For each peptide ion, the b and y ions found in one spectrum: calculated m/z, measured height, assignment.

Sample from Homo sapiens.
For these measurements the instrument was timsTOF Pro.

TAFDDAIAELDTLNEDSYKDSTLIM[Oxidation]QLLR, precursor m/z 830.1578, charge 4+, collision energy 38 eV
(320.160,57.5) = b3
(529.346,31.4) = y4
(621.251,65.4) = b6
(676.381,75.8) = y5
(734.336,34.6) = b7
(789.465,20.3) = y6
(805.373,100.0) = b8
(849.940,34.6) = y14^2+
(902.549,47.7) = y7
(934.415,24.2) = b9
(971.483,48.4) = y16^2+
(1028.025,50.3) = y17^2+
(1078.549,51.6) = y18^2+
(1136.062,62.1) = y19^2+
(1162.526,22.9) = b11
(1292.644,29.4) = y22^2+
(1333.751,37.3) = y11

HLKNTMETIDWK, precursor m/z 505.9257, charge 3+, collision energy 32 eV
(251.150,60.2) = b2
(333.192,31.9) = y2
(379.245,58.7) = b3
(448.219,38.4) = y3
(478.237,97.1) = b8^2+
(493.288,100.0) = b4
(512.244,41.3) = y8^2+
(561.303,58.7) = y4
(592.292,65.9) = b10^2+
(594.336,69.6) = b5
(662.351,39.1) = y5
(791.393,26.8) = y6

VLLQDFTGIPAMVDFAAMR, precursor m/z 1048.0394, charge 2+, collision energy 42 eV
(569.329,50.6) = b5
(595.302,69.6) = y5
(710.329,77.2) = y6
(716.398,94.9) = b6
(809.397,96.2) = y7
(817.445,77.2) = b7
(874.467,81.0) = b8
(940.438,87.4) = y8
(987.551,63.3) = b9
(1011.475,43.0) = y9
(1108.528,81.0) = y10
(1278.633,45.6) = y12
(1526.749,100.0) = y14

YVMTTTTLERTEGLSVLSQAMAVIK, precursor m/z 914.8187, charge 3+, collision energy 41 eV
(263.139,51.9) = b2
(430.302,40.5) = y4
(495.227,50.4) = b4
(530.315,63.4) = y10^2+
(573.831,66.4) = y11^2+
(596.275,30.5) = b5
(632.380,36.6) = y6
(658.884,13.7) = y13^2+
(713.848,46.6) = b12^2+
(760.439,53.4) = y7
(798.901,59.5) = b14^2+
(847.471,15.3) = y8
(851.980,64.9) = y16^2+
(916.501,100.0) = y17^2+
(960.555,26.7) = y9
(1059.623,55.0) = y10
(1074.091,77.9) = y20^2+
(1124.615,52.7) = y21^2+
(1146.655,44.3) = y11
(1175.138,51.1) = y22^2+
(1240.659,77.1) = y23^2+

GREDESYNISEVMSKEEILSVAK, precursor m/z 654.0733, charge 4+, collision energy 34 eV
(458.199,60.0) = b4
(517.334,65.0) = y5
(552.319,88.0) = y10^2+
(587.242,81.0) = b5
(617.839,80.0) = y11^2+
(667.373,100.0) = y12^2+
(674.274,94.0) = b6
(731.895,73.0) = y13^2+
(759.461,47.0) = y7
(837.337,89.0) = b7
(888.504,49.0) = y8
(951.380,65.0) = b8
(1016.599,26.0) = y9
(1103.631,46.0) = y10
(1234.671,27.0) = y11

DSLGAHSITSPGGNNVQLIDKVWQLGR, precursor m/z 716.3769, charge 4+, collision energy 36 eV
(473.283,71.5) = y4
(501.280,72.3) = y8^2+
(581.268,56.2) = b6
(614.364,100.0) = y10^2+
(668.300,56.2) = b7
(758.431,70.8) = y6
(781.384,54.7) = b8
(870.481,50.3) = y15^2+
(882.432,65.7) = b9
(898.992,81.0) = y16^2+
(947.518,46.7) = y17^2+
(969.464,36.5) = b10

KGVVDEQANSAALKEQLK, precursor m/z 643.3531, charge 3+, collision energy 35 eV
(260.197,44.1) = y2
(285.192,5.9) = b3
(384.261,55.3) = b4
(414.217,74.4) = b8^2+
(450.779,56.6) = y8^2+
(471.238,54.6) = b9^2+
(494.295,53.3) = y9^2+
(499.287,100.0) = b5
(514.754,89.5) = b10^2+
(517.298,71.0) = y4
(585.791,81.6) = b12^2+
(586.835,57.9) = y11^2+
(628.330,89.5) = b6
(645.393,44.1) = y5
(706.381,77.0) = b14^2+
(715.386,20.4) = y13^2+
(756.389,62.5) = b7
(758.477,23.0) = y6
(772.899,53.3) = y14^2+
(822.434,69.7) = y15^2+
(827.426,44.7) = b8
(829.514,38.2) = y7
(834.931,47.4) = b16^2+
(891.473,29.6) = b17^2+
(900.479,61.2) = y17^2+
(900.551,53.3) = y8
(941.469,47.4) = b9
(987.583,25.0) = y9
(1028.501,20.4) = b10
(1101.626,22.4) = y10
(1170.575,26.3) = b12

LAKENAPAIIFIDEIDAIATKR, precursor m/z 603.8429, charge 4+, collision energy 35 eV
(398.222,70.5) = b8^2+
(404.262,56.5) = y3
(442.266,84.3) = b4
(475.299,92.2) = y4
(556.309,31.3) = b5
(588.383,7.8) = y5
(622.846,78.3) = y11^2+
(627.346,46.1) = b6
(659.420,72.2) = y6
(724.399,73.0) = b7
(752.922,52.2) = y13^2+
(774.447,100.0) = y7
(795.436,70.5) = b8
(887.531,64.4) = y8
(908.520,56.5) = b9
(1016.573,38.3) = y9
(1021.604,61.7) = b10
(1131.600,62.6) = y10
(1244.684,40.0) = y11
(1391.753,35.6) = y12

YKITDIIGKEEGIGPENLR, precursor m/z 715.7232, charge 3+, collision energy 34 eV
(292.166,91.1) = b2
(405.250,91.1) = b3
(506.297,37.4) = b4
(516.808,56.1) = b9^2+
(621.324,65.9) = b5
(621.328,61.0) = y11^2+
(628.341,65.9) = y5
(645.851,90.2) = b11^2+
(649.839,94.3) = y12^2+
(674.361,57.7) = b12^2+
(685.363,46.3) = y6
(706.381,73.2) = y13^2+
(730.903,59.3) = b13^2+
(734.408,67.5) = b6
(762.923,74.8) = y14^2+
(798.447,71.5) = y7
(847.492,59.3) = b7
(855.468,63.4) = y8
(870.960,95.1) = y16^2+
(872.462,99.2) = b16^2+
(904.514,43.9) = b8
(927.502,100.0) = y17^2+
(991.549,48.8) = y18^2+
(1113.553,66.7) = y10
(1161.651,52.8) = b10
(1241.648,36.6) = y11
(1298.670,34.2) = y12

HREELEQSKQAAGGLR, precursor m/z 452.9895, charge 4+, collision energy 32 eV
(276.630,49.1) = b4^2+
(294.167,39.3) = b2
(333.172,35.6) = b5^2+
(345.224,6.5) = y3
(397.693,47.6) = b6^2+
(402.246,18.5) = y4
(444.257,32.0) = y9^2+
(473.283,48.7) = y5
(508.286,11.3) = y10^2+
(544.320,29.8) = y6
(552.253,100.0) = b4
(633.315,27.3) = b10^2+
(665.337,23.6) = b5
(672.379,16.7) = y7
(794.379,35.3) = b6
(800.474,20.0) = y8
(922.438,21.1) = b7

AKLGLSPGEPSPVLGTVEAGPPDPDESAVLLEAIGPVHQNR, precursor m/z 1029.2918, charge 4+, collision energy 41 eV
(483.329,100.0) = b5
(570.361,50.8) = b6
(673.888,72.0) = b14^2+
(750.401,54.5) = y6
(752.922,59.9) = b16^2+
(807.422,40.9) = y7
(853.478,45.5) = b9
(866.971,47.0) = y16^2+
(866.978,83.3) = b18^2+
(902.496,56.1) = b19^2+
(920.506,36.4) = y8
(931.007,62.9) = b20^2+
(979.533,49.2) = b21^2+
(1037.563,46.2) = b11
(1120.586,44.7) = y10
(1127.577,30.3) = y21^2+
(1156.088,62.9) = y22^2+
(1191.606,50.8) = y23^2+
(1191.613,46.2) = b25^2+
(1233.684,16.7) = b13
(1256.127,41.7) = y24^2+
(1256.134,20.5) = b26^2+
(1305.661,53.0) = y25^2+
(1504.837,45.5) = b16

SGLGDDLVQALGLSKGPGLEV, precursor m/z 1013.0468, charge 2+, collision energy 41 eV
(514.287,37.5) = y5
(545.220,25.8) = b6
(571.309,32.6) = y6
(658.304,26.7) = b7
(699.404,28.5) = y7
(757.373,100.0) = b8
(786.436,32.6) = y8
(885.431,49.3) = b9
(899.520,14.5) = y9
(956.468,74.2) = b10
(956.541,43.9) = y10
(1069.552,9.1) = b11
(1069.625,36.2) = y11
(1140.662,27.1) = y12
(1239.658,51.1) = b13
(1268.721,17.2) = y13
(1326.690,13.1) = b14
(1367.789,28.1) = y14
(1454.785,23.1) = b15
(1595.900,25.8) = y16

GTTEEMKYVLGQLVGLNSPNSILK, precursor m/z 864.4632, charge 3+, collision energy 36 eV
(571.332,67.1) = y11^2+
(574.356,38.4) = y5
(669.324,69.9) = b12^2+
(671.409,56.2) = y6
(725.866,100.0) = b13^2+
(758.441,19.9) = y7
(775.400,40.4) = b14^2+
(777.345,52.1) = b7
(872.484,64.4) = y8
(940.408,57.5) = b8
(960.990,35.6) = b18^2+
(985.568,46.6) = y9
(1039.476,28.8) = b9
(1042.589,33.6) = y10
(1141.658,29.4) = y11
(1152.561,28.1) = b10
(1166.633,64.4) = y21^2+
(1209.582,13.0) = b11
(1450.725,27.4) = b13

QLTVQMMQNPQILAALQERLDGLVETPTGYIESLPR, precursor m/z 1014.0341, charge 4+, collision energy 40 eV
(242.150,31.2) = b2
(385.256,7.7) = y3
(472.288,29.2) = y4
(566.803,100.0) = y10^2+
(601.330,26.3) = y5
(617.327,71.7) = y11^2+
(681.849,34.4) = y12^2+
(701.365,31.6) = b6
(731.383,58.3) = y13^2+
(832.406,5.3) = b7
(873.949,36.4) = y16^2+
(877.478,30.4) = y7
(934.499,18.2) = y8
(960.464,22.7) = b8
(1035.547,23.1) = y9
(1074.507,34.8) = b9
(1097.577,17.4) = b19^2+
(1132.600,53.4) = y10
(1137.092,25.5) = y20^2+
(1193.634,28.7) = y21^2+
(1229.153,22.7) = y22^2+
(1233.647,22.7) = y11
(1240.143,34.8) = b22^2+
(1264.671,3.6) = y23^2+
(1296.685,30.4) = b23^2+
(1321.213,19.8) = y24^2+
(1362.690,3.6) = y12
(1410.741,27.5) = b25^2+
(1461.758,19.4) = y13
(1490.311,3.6) = y27^2+